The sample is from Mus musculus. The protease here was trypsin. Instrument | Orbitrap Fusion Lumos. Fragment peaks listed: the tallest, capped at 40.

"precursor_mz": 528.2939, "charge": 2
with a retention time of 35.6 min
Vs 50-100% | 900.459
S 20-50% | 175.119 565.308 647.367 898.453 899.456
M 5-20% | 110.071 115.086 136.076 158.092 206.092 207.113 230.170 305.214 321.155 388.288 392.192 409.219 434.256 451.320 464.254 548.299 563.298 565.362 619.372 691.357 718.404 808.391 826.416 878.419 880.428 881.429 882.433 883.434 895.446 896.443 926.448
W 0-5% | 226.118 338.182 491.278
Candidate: (+304.21)-GEGVAYR (prob. 0.99)
PTMs: a TMTpro tag on the N-terminus; Formula: C40[13C]7H75N11[15N]2O14; Calculated monoisotopic mass: 1054.5732 Da; Matched intensity: 36%; Bond coverage: 5 of 6; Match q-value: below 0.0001; Stretches of unproven order: G1-E2
Peak annotations:
136.076 → imm Y
158.092 → y1-NH3
175.119 → y1
305.214 → whole tag
321.155 → y2-NH3
338.182 → y2
392.192 → y3-NH3
409.219 → y3
491.278 → b2
548.299 → b3
565.308 → y5
619.372 → a4
647.367 → b4
718.404 → b5